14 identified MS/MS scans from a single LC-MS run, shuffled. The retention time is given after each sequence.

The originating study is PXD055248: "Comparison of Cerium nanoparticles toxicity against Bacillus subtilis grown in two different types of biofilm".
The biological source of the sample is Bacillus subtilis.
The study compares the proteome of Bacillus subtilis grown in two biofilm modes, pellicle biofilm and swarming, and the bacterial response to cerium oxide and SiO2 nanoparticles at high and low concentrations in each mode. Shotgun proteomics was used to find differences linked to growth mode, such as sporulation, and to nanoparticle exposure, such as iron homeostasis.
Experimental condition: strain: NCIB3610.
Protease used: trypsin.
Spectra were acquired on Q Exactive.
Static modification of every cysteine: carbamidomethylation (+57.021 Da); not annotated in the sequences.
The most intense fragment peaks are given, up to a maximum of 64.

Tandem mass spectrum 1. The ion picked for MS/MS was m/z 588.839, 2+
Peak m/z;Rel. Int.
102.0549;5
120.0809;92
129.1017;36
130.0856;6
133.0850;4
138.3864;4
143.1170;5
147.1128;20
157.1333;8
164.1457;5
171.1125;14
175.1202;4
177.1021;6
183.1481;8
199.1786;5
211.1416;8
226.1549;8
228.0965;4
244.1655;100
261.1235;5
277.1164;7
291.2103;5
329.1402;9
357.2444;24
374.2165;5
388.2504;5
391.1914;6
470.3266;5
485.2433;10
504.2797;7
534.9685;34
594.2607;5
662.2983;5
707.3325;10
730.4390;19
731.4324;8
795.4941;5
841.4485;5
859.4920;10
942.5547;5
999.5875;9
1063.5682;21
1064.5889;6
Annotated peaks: 102.0549 [imm. E]; 120.0809 [imm. F]; 129.1017 [y1-H2O]; 130.0856 [y1-NH3]; 143.1170 [a2]; 147.1128 [y1]; 171.1125 [b2]; 183.1481 [internal LP-CO]; 211.1416 [internal LP]; 226.1549 [y2-H2O]; 244.1655 [y2]; 261.1235 [internal M[Oxidation]I]; 277.1164 [internal FE]; 357.2444 [y3]; 470.3266 [y4]; 594.2607 [b5]; 707.3325 [b6]; 730.4390 [y6]; 795.4941 [y7-CH4SO]; 859.4920 [y7]; 942.5547 [y8-CH4SO]; 1063.5682 [y9]
Proposed peptide: LGFEM[Oxidation]ILLPK
Assignment confidence: 99%
Competing matches: none in contention
Elution time: 53.0 minutes

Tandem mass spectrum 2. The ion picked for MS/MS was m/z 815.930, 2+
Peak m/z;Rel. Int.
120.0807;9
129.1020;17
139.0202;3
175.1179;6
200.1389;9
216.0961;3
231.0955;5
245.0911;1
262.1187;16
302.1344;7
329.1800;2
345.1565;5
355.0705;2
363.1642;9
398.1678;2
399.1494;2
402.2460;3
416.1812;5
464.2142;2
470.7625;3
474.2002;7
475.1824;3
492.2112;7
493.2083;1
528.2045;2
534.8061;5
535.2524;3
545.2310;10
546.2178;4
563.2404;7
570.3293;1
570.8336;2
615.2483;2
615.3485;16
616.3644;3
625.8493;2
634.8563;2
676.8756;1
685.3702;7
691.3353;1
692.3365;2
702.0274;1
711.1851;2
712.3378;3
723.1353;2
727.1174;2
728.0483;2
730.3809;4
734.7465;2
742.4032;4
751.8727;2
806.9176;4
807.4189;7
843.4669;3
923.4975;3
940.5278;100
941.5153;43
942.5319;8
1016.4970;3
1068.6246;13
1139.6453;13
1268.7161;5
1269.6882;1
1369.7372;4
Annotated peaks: 120.0807 [imm. F]; 175.1179 [y1]; 200.1389 [internal AK]; 216.0961 [internal NT]; 231.0955 [internal TE]; 245.0911 [b2-NH3]; 262.1187 [b2]; 302.1344 [internal TEA]; 329.1800 [internal EAK]; 345.1565 [b3-H2O]; 363.1642 [b3]; 402.2460 [y3]; 464.2142 [a4]; 470.7625 [y8++]; 474.2002 [b4-H2O]; 475.1824 [b4-NH3]; 492.2112 [b4]; 534.8061 [y9++]; 535.2524 [a5]; 545.2310 [b5-H2O]; 546.2178 [b5-NH3]; 563.2404 [b5]; 570.3293 [y10++]; 615.3485 [y5]; 625.8493 [y11-H2O++]; 634.8563 [y11++]; 685.3702 [y12++]; 691.3353 [b6]; 730.3809 [y6]; 742.4032 [y13++]; 806.9176 [parent-H2O++]; 807.4189 [parent-NH3++]; 843.4669 [y7]; 923.4975 [y8-NH3]; 940.5278 [y8]; 1016.4970 [b9]; 1068.6246 [y9]; 1139.6453 [y10]; 1268.7161 [y11]; 1369.7372 [y12]
Proposed peptide: FNTEAKPLDNVNIR
Assignment confidence: 99%
Competing matches: none in contention
Elution time: 27.7 minutes

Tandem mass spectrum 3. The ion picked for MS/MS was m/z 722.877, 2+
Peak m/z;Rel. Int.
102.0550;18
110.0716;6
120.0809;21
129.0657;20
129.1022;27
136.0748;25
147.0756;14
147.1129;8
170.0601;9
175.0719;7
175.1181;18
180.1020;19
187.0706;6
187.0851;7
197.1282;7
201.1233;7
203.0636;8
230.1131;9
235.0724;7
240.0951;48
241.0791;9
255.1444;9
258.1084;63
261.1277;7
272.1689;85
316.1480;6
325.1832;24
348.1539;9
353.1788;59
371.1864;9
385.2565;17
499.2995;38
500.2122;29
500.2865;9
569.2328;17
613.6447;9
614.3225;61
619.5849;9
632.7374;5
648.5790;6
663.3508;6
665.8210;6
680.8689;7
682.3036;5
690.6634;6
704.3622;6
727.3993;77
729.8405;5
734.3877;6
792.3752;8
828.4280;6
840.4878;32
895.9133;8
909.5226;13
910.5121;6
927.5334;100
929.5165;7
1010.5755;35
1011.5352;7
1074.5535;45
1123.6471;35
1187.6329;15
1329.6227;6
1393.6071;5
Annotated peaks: 102.0550 [a1]; 175.1181 [y1]; 201.1233 [internal SL]; 230.1131 [a2]; 235.0724 [internal M[Oxidation]S]; 240.0951 [b2-H2O]; 241.0791 [b2-NH3]; 255.1444 [y2-NH3]; 258.1084 [b2]; 261.1277 [internal IM[Oxidation]]; 272.1689 [y2]; 325.1832 [internal NIP]; 348.1539 [internal IM[Oxidation]S]; 353.1788 [b3-H2O]; 371.1864 [b3]; 385.2565 [y3]; 499.2995 [y4]; 500.2122 [b4-H2O]; 614.3225 [y5]; 727.3993 [y6]; 840.4878 [y7]; 909.5226 [y8-H2O]; 910.5121 [y8-NH3]; 927.5334 [y8]; 1074.5535 [y9]; 1123.6471 [y10-CH4SO]; 1187.6329 [y10]
Proposed peptide: EQIM[Oxidation]SLIDNIPR
Assignment confidence: 99%
Competing matches: none in contention
Elution time: 44.8 minutes

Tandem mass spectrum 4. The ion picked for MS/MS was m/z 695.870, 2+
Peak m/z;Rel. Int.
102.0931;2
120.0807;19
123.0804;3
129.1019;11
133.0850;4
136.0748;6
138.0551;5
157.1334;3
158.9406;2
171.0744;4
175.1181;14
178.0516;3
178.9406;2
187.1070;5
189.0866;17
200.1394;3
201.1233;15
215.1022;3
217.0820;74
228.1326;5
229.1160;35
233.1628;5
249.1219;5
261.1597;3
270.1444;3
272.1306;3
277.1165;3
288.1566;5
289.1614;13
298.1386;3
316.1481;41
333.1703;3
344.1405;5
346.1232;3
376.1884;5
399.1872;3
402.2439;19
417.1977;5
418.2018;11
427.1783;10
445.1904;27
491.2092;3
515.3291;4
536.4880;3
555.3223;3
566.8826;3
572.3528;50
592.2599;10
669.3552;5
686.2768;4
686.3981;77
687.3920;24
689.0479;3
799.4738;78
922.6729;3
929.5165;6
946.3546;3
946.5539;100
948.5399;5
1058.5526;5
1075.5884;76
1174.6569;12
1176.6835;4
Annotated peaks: 120.0807 [imm. F]; 175.1181 [y1]; 187.1070 [internal DV-CO]; 189.0866 [a2]; 200.1394 [internal LN-CO]; 201.1233 [internal VE-CO]; 215.1022 [internal DV]; 217.0820 [b2]; 228.1326 [internal LN]; 229.1160 [internal VE]; 233.1628 [internal FL-CO]; 249.1219 [internal EF-CO]; 261.1597 [internal FL]; 272.1306 [y2-NH3]; 277.1165 [internal EF]; 288.1566 [a3]; 289.1614 [y2]; 298.1386 [b3-H2O]; 316.1481 [b3]; 376.1884 [internal VEF]; 402.2439 [y3]; 417.1977 [a4]; 427.1783 [b4-H2O]; 445.1904 [b4]; 491.2092 [internal DVEF]; 515.3291 [y4]; 555.3223 [y5-NH3]; 572.3528 [y5]; 592.2599 [b5]; 669.3552 [y6-NH3]; 686.3981 [y6]; 799.4738 [y7]; 929.5165 [y8-NH3]; 946.5539 [y8]; 1058.5526 [y9-NH3]; 1075.5884 [y9]; 1174.6569 [y10]
Proposed peptide: TDVEFLNGLLNR
Assignment confidence: 99%
Competing matches: none in contention
Elution time: 54.9 minutes

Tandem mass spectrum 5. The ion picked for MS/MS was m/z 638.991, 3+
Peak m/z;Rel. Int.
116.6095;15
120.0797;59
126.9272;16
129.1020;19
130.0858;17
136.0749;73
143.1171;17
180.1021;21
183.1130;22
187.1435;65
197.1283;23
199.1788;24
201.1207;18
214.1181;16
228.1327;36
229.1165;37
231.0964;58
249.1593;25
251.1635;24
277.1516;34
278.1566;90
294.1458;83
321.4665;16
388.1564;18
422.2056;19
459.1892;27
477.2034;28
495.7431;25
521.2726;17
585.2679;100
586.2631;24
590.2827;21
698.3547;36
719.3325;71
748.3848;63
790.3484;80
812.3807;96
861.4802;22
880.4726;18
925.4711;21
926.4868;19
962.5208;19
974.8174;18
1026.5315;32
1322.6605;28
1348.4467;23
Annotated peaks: 129.1020 [y1-H2O]; 130.0858 [y1-NH3]; 136.0749 [imm. Y]; 197.1283 [b2-CH4SO]; 294.1458 [y2]; 422.2056 [y3]; 459.1892 [b4-H2O]; 477.2034 [b4]; 521.2726 [y4-CH4SO]; 585.2679 [y4]; 590.2827 [b5]; 698.3547 [y5]; 719.3325 [b6]; 861.4802 [y7-CH4SO]; 925.4711 [y7]; 926.4868 [b9-CH4SO]; 1026.5315 [y8]
Proposed peptide: LM[Oxidation]DTIEAVTLNLYQM[Oxidation]K
Assignment confidence: 98%
Competing matches: none in contention
Elution time: 50.7 minutes

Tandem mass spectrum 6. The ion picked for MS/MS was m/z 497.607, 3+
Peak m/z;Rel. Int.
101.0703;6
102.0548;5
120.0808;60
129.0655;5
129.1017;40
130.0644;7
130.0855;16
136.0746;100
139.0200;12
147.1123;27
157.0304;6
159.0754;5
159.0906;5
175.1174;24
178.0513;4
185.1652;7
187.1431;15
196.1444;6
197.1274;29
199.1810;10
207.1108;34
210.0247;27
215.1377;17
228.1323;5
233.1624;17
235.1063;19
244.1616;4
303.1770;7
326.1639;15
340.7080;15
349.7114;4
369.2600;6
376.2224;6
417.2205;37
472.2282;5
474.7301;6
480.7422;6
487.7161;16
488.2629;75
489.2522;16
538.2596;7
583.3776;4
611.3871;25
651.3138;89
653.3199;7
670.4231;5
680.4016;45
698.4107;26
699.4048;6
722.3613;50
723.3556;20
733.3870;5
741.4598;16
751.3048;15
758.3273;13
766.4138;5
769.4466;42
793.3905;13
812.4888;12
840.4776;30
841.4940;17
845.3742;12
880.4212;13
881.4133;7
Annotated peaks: 101.0703 [imm. Q]; 102.0548 [imm. E]; 120.0808 [b2-NH3++]; 136.0746 [imm. Y]; 159.0754 [internal SA]; 175.1174 [y1]; 207.1108 [internal AY-CO]; 235.1063 [internal AY]; 303.1770 [y2]; 326.1639 [y5++]; 340.7080 [b6-H2O++]; 349.7114 [b6++]; 369.2600 [b3]; 376.2224 [b7-H2O++]; 417.2205 [y3]; 488.2629 [y4]; 611.3871 [b5]; 651.3138 [y5]; 670.4231 [a6]; 680.4016 [b6-H2O]; 698.4107 [b6]; 722.3613 [y6]; 741.4598 [a7]; 769.4466 [b7]; 793.3905 [y7]; 812.4888 [a8]; 840.4776 [b8]; 880.4212 [y8]
Proposed peptide: RVIELSAAYANQR
Assignment confidence: 99%
Competing matches: none in contention
Elution time: 23.4 minutes

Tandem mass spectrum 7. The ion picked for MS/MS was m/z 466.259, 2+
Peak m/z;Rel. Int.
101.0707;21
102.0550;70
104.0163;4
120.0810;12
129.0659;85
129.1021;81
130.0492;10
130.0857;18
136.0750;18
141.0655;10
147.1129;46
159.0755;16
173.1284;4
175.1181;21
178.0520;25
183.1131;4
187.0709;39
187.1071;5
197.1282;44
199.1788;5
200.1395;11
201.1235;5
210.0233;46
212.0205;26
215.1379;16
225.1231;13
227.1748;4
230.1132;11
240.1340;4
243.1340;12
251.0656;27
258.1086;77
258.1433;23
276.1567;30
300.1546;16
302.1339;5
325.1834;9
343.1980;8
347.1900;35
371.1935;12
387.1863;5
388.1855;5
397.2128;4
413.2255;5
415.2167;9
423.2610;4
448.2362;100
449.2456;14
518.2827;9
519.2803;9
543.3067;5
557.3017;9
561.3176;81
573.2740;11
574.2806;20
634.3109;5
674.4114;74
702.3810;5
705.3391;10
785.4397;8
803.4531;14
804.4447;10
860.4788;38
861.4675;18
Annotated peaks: 101.0707 [a2]; 102.0550 [imm. E]; 129.0659 [b2]; 129.1021 [y1-H2O]; 130.0857 [y1-NH3]; 147.1129 [y1]; 159.0755 [internal GE-CO]; 187.0709 [internal GE]; 197.1282 [internal IT-H2O]; 199.1788 [internal LI-CO]; 215.1379 [internal IT]; 225.1231 [internal EL-H2O]; 227.1748 [internal LI]; 230.1132 [a3]; 243.1340 [internal EL]; 258.1086 [b3]; 258.1433 [y2-H2O]; 276.1567 [y2]; 300.1546 [internal GEL]; 302.1339 [internal TAE]; 343.1980 [a4]; 347.1900 [y3]; 371.1935 [b4]; 415.2167 [internal ITAE]; 448.2362 [y4]; 543.3067 [y5-H2O]; 561.3176 [y5]; 674.4114 [y6]; 785.4397 [y7-H2O]; 803.4531 [y7]; 860.4788 [y8]
Proposed peptide: AGELITAEK
Assignment confidence: 99%
Competing matches: none in contention
Elution time: 16.0 minutes

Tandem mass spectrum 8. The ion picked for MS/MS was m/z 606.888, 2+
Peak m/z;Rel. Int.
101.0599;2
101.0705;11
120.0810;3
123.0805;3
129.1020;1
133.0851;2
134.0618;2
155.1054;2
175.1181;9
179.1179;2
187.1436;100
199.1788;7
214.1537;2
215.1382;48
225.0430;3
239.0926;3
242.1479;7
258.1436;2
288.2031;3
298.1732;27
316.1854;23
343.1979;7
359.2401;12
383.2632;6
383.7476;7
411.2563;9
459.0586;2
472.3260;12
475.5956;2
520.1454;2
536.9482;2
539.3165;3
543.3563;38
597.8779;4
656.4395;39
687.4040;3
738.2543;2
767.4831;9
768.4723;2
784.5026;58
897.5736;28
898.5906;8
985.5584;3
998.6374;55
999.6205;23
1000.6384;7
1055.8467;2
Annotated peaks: 101.0705 [imm. Q]; 175.1181 [y1]; 187.1436 [a2]; 214.1537 [internal LQ-CO]; 215.1382 [b2]; 242.1479 [internal LQ]; 288.2031 [y2]; 298.1732 [b3-H2O]; 316.1854 [b3]; 343.1979 [internal TLQ]; 359.2401 [y3]; 411.2563 [b4-H2O]; 472.3260 [y4]; 539.3165 [b5-H2O]; 543.3563 [y5]; 597.8779 [parent-H2O++]; 656.4395 [y6]; 767.4831 [y7-NH3]; 784.5026 [y7]; 897.5736 [y8]; 998.6374 [y9]
Proposed peptide: TLTLQIALALR
Assignment confidence: 99%
Competing matches: none in contention
Elution time: 58.0 minutes

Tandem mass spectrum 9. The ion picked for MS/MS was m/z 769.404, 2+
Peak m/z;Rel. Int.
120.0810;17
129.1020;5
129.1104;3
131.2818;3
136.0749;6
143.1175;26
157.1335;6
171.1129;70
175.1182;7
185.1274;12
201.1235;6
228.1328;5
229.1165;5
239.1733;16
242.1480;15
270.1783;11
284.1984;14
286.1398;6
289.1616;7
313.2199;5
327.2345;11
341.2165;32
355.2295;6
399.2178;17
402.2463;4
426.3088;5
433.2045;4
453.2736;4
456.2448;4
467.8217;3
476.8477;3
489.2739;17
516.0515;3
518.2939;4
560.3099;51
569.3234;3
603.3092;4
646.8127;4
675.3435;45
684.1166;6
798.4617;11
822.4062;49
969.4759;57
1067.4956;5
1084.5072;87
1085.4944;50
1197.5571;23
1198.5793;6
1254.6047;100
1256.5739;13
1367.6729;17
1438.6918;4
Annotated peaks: 120.0810 [imm. F]; 143.1175 [a2]; 157.1335 [internal AI-CO]; 171.1129 [b2]; 175.1182 [y1]; 185.1274 [internal AI]; 201.1235 [internal SI]; 228.1328 [internal IN]; 229.1165 [internal LD]; 242.1480 [internal AIG]; 284.1984 [b3]; 286.1398 [internal GLD]; 289.1616 [y2]; 313.2199 [a4]; 341.2165 [b4]; 355.2295 [internal AIGL]; 402.2463 [y3]; 433.2045 [internal GLDF]; 489.2739 [y4]; 560.3099 [y5]; 569.3234 [b6]; 675.3435 [y6]; 822.4062 [y7]; 969.4759 [y8]; 1067.4956 [y9-NH3]; 1084.5072 [y9]; 1254.6047 [y11]; 1367.6729 [y12]
Proposed peptide: VAIGLDFFDASINR
Assignment confidence: 99%
Competing matches: none in contention
Elution time: 61.5 minutes

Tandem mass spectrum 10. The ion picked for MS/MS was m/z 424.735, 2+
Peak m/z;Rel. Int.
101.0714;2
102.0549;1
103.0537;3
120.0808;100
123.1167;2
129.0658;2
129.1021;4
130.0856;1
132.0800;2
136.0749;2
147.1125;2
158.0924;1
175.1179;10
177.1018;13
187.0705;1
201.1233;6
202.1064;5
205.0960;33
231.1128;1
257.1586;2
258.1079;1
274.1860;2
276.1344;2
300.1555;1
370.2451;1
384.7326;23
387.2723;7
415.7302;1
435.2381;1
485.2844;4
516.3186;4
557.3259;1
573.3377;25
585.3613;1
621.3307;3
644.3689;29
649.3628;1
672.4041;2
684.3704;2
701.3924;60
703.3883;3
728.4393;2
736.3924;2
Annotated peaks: 101.0714 [internal GA-CO]; 102.0549 [imm. E]; 120.0808 [imm. F]; 129.0658 [internal GA]; 158.0924 [y1-NH3]; 175.1179 [y1]; 177.1018 [a2]; 187.0705 [internal GE]; 205.0960 [b2]; 257.1586 [y2-NH3]; 258.1079 [internal AGE]; 274.1860 [y2]; 276.1344 [b3]; 300.1555 [internal GEL]; 370.2451 [y3-NH3]; 387.2723 [y3]; 415.7302 [parent-H2O++]; 516.3186 [y4]; 573.3377 [y5]; 644.3689 [y6]; 684.3704 [y7-NH3]; 701.3924 [y7]
Proposed peptide: FGAGELVR
Assignment confidence: 99%
Competing matches: none in contention
Elution time: 24.0 minutes

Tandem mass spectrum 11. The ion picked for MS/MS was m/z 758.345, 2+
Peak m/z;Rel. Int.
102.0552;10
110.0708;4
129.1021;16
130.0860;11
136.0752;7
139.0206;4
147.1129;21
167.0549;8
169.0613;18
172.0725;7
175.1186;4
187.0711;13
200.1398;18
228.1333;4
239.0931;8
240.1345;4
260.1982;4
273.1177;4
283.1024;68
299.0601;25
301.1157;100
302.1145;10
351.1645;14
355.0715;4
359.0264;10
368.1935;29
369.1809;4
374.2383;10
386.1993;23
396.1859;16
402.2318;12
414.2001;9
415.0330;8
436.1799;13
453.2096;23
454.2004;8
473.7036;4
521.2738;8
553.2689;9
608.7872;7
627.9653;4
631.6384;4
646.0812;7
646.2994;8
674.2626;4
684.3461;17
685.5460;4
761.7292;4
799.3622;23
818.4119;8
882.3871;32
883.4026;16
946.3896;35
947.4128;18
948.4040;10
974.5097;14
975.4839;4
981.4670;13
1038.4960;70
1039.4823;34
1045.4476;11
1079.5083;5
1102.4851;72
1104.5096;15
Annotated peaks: 102.0552 [a1]; 129.1021 [y1-H2O]; 130.0860 [y1-NH3]; 136.0752 [imm. Y]; 147.1129 [y1]; 169.0613 [b2-H2O]; 172.0725 [internal GN]; 187.0711 [b2]; 200.1398 [internal NI-CO]; 228.1333 [internal NI]; 260.1982 [y2]; 273.1177 [a3]; 283.1024 [b3-H2O]; 301.1157 [b3]; 374.2383 [y3]; 396.1859 [b4-H2O]; 414.2001 [b4]; 453.2096 [b5-H2O]; 454.2004 [b5-NH3]; 473.7036 [y7++]; 521.2738 [y4]; 553.2689 [b6-NH3]; 684.3461 [y5]; 799.3622 [y6]; 946.3896 [y7]; 981.4670 [y8-CH4SO]; 1038.4960 [y9-CH4SO]; 1102.4851 [y9]
Proposed peptide: EGNIGVM[Oxidation]DYM[Oxidation]NIK
Assignment confidence: 99%
Competing matches: none in contention
Elution time: 24.7 minutes

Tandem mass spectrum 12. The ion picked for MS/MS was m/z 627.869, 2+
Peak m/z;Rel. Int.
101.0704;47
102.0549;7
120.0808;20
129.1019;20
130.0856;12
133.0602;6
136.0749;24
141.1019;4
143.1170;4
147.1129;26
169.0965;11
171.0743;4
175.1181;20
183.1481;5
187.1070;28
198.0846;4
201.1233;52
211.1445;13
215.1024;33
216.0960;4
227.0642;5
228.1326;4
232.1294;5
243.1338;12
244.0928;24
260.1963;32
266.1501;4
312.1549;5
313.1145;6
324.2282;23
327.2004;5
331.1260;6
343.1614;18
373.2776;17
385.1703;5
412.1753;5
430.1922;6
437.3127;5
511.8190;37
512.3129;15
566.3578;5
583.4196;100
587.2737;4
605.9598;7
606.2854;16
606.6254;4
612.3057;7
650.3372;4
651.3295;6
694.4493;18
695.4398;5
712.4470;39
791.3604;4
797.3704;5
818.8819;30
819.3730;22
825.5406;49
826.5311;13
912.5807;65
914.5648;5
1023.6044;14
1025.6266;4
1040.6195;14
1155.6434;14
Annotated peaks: 101.0704 [imm. Q]; 102.0549 [imm. E]; 129.1019 [y1-H2O]; 130.0856 [y1-NH3]; 147.1129 [y1]; 183.1481 [internal PL-CO]; 187.1070 [a2]; 201.1233 [internal SL]; 211.1445 [internal PL]; 215.1024 [b2]; 216.0960 [internal QS]; 243.1338 [internal LE]; 244.0928 [internal DQ]; 260.1963 [y2]; 313.1145 [internal DQS-H2O]; 324.2282 [internal PLL]; 331.1260 [internal DQS]; 343.1614 [b3]; 373.2776 [y3]; 412.1753 [b4-H2O]; 430.1922 [b4]; 437.3127 [internal PLLL]; 511.8190 [y9-H2O++]; 512.3129 [y9-NH3++]; 583.4196 [y5]; 694.4493 [y6-H2O]; 695.4398 [y6-NH3]; 712.4470 [y6]; 825.5406 [y7]; 912.5807 [y8]; 1023.6044 [y9-NH3]; 1040.6195 [y9]; 1155.6434 [y10]
Proposed peptide: VDQSLEPLLLK
Assignment confidence: 99%
Competing matches: none in contention
Elution time: 44.7 minutes

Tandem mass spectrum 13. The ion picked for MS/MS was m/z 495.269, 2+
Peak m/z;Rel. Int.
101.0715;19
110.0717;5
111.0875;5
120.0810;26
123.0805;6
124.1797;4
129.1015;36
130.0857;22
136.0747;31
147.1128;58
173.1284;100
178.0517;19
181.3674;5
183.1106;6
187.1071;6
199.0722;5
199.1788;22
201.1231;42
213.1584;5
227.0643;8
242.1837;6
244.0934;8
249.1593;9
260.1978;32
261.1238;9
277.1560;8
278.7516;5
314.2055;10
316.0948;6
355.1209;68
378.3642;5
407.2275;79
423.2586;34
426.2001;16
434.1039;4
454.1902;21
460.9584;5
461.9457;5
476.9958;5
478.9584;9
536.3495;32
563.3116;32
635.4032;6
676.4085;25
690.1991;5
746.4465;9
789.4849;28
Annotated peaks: 101.0715 [imm. Q]; 129.1015 [y1-H2O]; 130.0857 [y1-NH3]; 136.0747 [imm. Y]; 147.1128 [y1]; 199.0722 [a2]; 227.0643 [b2]; 242.1837 [y2-H2O]; 260.1978 [y2]; 355.1209 [b3]; 423.2586 [y3]; 454.1902 [b4]; 536.3495 [y4]; 635.4032 [y5]; 746.4465 [y6-NH3]
Proposed peptide: [Gln->pyro-Glu]-QDQVLYLK
Assignment confidence: 99%
Competing matches: none in contention
Elution time: 38.8 minutes

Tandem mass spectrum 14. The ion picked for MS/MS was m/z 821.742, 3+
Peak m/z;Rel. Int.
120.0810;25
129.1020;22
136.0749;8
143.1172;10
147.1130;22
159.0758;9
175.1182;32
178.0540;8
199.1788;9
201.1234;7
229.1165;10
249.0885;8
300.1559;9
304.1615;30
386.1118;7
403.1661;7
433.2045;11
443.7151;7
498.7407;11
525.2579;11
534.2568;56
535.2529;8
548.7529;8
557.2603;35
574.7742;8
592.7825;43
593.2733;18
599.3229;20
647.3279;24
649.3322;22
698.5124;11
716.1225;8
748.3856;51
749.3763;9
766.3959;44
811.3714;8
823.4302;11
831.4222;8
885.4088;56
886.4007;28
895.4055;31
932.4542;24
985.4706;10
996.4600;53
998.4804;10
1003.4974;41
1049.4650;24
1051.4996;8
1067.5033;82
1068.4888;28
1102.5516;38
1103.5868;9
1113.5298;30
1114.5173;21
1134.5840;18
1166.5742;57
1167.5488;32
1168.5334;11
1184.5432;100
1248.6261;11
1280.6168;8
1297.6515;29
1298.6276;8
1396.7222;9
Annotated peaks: 175.1182 [y1]; 201.1234 [internal DI-CO]; 229.1165 [internal DI]; 249.0885 [internal TM[Oxidation]]; 300.1559 [internal IDA]; 304.1615 [y2]; 433.2045 [y3]; 498.7407 [y8++]; 525.2579 [y9-H2O++]; 534.2568 [y4]; 574.7742 [y10-H2O++]; 599.3229 [b5]; 647.3279 [y5]; 748.3856 [y6]; 831.4222 [y7-CH4SO]; 885.4088 [b8]; 895.4055 [y7]; 996.4600 [y8]; 998.4804 [b9]; 1067.5033 [y9]; 1113.5298 [b10]; 1166.5742 [y10]; 1167.5488 [b11-NH3]; 1184.5432 [b11]; 1280.6168 [b12-NH3]; 1297.6515 [b12]; 1396.7222 [b13]
Proposed peptide: IPM[Oxidation]LQNGDIDAIVATM[Oxidation]TITEER
Assignment confidence: 99%
Competing matches: none in contention
Elution time: 52.1 minutes